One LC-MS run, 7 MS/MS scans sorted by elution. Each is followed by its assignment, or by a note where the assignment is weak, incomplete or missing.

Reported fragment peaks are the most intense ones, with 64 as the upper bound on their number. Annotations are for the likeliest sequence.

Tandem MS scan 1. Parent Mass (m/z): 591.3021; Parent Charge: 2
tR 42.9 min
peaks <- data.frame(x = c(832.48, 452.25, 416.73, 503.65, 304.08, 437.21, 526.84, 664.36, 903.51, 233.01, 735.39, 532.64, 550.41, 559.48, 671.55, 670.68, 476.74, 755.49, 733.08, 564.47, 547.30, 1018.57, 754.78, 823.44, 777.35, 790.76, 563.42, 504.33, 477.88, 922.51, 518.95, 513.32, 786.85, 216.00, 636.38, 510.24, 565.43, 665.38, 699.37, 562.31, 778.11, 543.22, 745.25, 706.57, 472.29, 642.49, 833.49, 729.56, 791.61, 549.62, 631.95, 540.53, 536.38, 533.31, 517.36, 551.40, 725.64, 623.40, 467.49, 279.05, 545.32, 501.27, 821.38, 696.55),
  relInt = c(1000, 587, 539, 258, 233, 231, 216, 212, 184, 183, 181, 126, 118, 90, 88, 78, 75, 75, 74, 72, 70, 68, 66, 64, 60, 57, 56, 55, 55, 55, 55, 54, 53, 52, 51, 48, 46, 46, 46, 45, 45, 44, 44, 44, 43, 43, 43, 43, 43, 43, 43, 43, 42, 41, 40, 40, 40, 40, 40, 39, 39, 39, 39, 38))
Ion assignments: nothing assigned
ID: unassigned

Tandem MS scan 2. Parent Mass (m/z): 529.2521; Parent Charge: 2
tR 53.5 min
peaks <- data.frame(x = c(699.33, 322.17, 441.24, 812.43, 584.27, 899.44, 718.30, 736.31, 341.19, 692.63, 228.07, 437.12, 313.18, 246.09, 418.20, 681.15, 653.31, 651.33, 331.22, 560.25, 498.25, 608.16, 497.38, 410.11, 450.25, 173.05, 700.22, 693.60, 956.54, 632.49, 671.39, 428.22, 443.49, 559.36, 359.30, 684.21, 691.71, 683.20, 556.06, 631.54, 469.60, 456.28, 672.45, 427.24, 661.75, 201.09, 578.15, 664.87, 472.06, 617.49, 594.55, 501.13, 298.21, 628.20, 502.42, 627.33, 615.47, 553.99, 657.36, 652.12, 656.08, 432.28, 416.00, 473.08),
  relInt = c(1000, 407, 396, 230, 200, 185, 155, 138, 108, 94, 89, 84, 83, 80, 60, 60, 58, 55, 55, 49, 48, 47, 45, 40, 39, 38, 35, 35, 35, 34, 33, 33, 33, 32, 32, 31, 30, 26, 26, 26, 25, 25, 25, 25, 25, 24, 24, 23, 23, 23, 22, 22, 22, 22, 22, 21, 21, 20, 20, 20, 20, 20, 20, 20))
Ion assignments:
699.33: y5
322.17: y2
441.24: y7-H2O++
812.43: y6
584.27: y4
899.44: y7
718.30: b7-H2O
736.31: b7
341.19: b4-H2O
228.07: b3-H2O
437.12: y3
246.09: b3
331.22: a4
450.25: y7++
700.22: y5 M+1
956.54: y8
359.30: b4
456.28: b5-H2O
ID: TGSIS(+27.99)FDFR (prob. 90%)

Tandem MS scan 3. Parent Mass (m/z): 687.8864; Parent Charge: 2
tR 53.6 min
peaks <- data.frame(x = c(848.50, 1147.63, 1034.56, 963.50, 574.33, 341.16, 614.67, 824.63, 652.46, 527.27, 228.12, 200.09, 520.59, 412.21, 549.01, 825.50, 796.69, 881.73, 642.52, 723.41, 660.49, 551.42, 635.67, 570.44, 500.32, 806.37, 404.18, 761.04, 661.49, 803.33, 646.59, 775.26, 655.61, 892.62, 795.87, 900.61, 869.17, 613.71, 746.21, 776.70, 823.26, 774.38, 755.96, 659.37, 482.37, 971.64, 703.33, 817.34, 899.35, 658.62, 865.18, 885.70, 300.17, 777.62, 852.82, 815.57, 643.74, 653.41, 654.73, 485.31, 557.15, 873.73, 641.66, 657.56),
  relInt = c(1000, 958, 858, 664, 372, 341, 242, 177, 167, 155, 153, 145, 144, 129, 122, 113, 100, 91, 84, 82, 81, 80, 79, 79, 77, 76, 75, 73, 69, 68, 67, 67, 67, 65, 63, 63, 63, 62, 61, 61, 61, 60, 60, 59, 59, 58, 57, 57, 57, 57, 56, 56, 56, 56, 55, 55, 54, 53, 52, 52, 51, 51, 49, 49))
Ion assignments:
848.50: y7
1147.63: y10
1034.56: y9
963.50: y8
574.33: y10++
341.16: b3
824.63: b8
652.46: y5
527.27: b5
228.12: b2
200.09: a2
412.21: b4
825.50: b8 M+1
723.41: b7
551.42: y4
806.37: b8-H2O
404.18: y3
482.37: y8++
971.64: b9
653.41: y5 M+1
ID: NIIADPVTFK(+27.99)TK (prob. 45%); alternatively NIIADPVTFKT(+27.99)K (prob. 40%)

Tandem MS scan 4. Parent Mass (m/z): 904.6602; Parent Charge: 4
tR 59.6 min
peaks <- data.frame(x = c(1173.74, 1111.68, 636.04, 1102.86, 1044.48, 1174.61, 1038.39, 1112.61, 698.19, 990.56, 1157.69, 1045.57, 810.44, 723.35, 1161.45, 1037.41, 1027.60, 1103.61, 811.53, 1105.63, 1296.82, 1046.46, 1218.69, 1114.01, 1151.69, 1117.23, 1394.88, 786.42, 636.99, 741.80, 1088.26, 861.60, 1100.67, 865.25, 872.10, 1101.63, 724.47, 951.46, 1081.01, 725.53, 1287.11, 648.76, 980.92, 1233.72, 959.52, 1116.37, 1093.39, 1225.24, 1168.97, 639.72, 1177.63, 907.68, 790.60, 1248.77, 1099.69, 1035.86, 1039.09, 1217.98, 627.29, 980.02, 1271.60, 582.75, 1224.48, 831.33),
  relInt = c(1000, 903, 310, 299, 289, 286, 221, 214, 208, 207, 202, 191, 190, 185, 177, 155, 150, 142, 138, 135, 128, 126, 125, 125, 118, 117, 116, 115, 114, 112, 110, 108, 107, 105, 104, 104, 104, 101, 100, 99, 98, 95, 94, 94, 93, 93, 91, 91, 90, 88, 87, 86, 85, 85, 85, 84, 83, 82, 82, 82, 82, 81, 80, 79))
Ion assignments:
636.04: y11++
1044.48: y9
1045.57: y9 M+1
810.44: y7
723.35: y6
724.47: y6 M+1
1116.37: b22++
831.33: b17-H2O++
ID: KSDGVFSDTSSAIVPSTHMPDANPEFSSGEMQMK at M+1 (prob. 50%)

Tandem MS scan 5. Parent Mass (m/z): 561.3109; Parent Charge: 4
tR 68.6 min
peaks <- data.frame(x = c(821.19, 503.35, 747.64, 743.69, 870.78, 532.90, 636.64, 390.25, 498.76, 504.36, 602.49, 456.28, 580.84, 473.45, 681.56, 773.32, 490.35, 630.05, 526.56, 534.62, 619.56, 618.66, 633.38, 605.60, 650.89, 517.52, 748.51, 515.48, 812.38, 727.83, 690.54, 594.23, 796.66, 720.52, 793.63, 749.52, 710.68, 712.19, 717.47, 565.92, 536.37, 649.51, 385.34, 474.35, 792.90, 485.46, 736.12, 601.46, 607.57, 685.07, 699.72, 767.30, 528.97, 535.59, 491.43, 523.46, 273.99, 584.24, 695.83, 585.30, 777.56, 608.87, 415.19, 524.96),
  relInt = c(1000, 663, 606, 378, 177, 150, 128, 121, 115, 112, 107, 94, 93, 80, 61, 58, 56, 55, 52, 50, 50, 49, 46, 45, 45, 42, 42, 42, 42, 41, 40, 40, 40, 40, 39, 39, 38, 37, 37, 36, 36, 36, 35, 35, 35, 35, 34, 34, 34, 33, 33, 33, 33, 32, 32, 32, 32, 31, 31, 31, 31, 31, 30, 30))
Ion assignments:
821.19: b13++
503.35: y4
747.64: b12++
870.78: b14++
390.25: y3
498.76: b12+++
504.36: y4 M+1
602.49: y5
580.84: b14+++
ID: (+27.99)-LITHLKPHTFYNFVLTNR (prob. 30%); alternatively LITHLK(+27.99)PHTFYNFVLTNR (prob. 20%); alternatively LITHLKPHT(+27.99)FYNFVLTNR (prob. 20%); alternatively LIT(+27.99)HLKPHTFYNFVLTNR (prob. 15%)

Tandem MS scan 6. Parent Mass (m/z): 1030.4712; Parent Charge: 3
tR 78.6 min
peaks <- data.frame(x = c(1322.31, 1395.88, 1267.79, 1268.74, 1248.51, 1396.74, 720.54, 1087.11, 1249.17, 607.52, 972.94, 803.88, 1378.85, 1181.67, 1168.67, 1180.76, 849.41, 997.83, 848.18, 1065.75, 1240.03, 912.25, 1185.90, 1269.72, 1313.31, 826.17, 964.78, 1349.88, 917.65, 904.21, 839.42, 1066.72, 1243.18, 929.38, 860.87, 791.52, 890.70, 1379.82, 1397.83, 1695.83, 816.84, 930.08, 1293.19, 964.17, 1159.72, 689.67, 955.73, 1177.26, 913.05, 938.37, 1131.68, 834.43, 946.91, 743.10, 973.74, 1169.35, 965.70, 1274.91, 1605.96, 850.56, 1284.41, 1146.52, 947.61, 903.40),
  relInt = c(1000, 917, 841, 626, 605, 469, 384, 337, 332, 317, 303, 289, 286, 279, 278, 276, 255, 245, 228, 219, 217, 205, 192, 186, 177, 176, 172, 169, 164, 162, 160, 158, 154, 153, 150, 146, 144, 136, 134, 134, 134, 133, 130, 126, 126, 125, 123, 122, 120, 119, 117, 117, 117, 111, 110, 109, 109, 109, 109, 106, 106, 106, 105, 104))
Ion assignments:
1395.88: y12
1267.79: y11
1268.74: y11 M+1
1248.51: y21++
1396.74: y12 M+1
720.54: y6
607.52: y5
972.94: y17++
803.88: y14++
1180.76: y10
848.18: b14++
1065.75: y9
912.25: b15++
1185.90: b20++
964.78: y8
1066.72: y9 M+1
929.38: y16++
860.87: y15++
791.52: b13++
955.73: b16++
743.10: b12++
965.70: y8 M+1
1605.96: y14
1146.52: b9
947.61: y8-NH3
ID: GNEFFC(+57.02)YDLSHNPIQSS(+27.99)TDEITLAFR (prob. 75%); alternatively GNEFFC(+57.02)YDLSHNPIQSST(+27.99)DEITLAFR (prob. 5%); alternatively GNEFFC(+57.02)YDLSHNPIQS(+27.99)STDEITLAFR (prob. 5%)

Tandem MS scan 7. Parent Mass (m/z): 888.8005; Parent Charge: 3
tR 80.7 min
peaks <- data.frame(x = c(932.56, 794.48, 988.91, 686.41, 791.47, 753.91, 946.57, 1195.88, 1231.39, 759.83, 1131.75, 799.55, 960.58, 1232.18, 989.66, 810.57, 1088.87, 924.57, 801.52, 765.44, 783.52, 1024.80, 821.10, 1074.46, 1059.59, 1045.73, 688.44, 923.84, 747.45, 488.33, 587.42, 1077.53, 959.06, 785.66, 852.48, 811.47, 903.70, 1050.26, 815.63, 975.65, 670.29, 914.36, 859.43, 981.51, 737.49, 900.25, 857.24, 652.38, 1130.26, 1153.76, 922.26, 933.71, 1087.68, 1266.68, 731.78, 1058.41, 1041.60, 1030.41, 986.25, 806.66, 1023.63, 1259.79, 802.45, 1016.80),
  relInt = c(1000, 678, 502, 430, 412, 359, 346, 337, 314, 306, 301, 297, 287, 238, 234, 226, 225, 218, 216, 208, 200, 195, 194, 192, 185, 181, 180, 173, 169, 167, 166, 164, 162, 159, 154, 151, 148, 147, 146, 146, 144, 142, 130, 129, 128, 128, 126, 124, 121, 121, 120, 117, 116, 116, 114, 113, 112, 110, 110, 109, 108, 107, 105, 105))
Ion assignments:
932.56: y17++
794.48: y15++
988.91: y18++
686.41: y6
946.57: y8
1231.39: y23++
1131.75: y21++
799.55: y7
801.52: b8
783.52: b8-H2O
1074.46: y20++
1059.59: b10-H2O
1045.73: y19++
688.44: b7
488.33: y4
587.42: y5
1077.53: b10
670.29: b7-H2O
737.49: y14++
1153.76: b22++
1259.79: b24++
ID: TTSLDGLILYNSGD(-18.01)GNDFIVVELVK (prob. 35%); alternatively TTSLDGLILYNS(-18.01)GDGNDFIVVELVK (prob. 25%); alternatively TTSLDGLILYNSGDGND(-18.01)FIVVELVK (prob. 25%)

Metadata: The study covers Mus musculus and Rattus norvegicus. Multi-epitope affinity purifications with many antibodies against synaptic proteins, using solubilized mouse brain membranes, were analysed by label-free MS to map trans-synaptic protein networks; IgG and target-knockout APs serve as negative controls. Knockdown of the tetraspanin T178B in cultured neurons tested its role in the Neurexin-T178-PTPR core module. Brain or neuron membrane fractions solubilized in CL-91, affinity-purified, run briefly on SDS-PAGE, lanes cut in two sections, in-gel trypsin digest; nanoLC C18, acetic acid/acetonitrile gradient, Orbitrap Elite (CID top10) or Q Exactive HF-X (HCD top25), positive mode. Sample details: material: brain membrane fraction; treatment: affinity purification with anti-NRX1-3; method: Orbitrap Elite, CID top10. The enzyme used for digestion was trypsin. The fragments were produced by CID. MS2 resolution: low (0.5 m/z tolerance).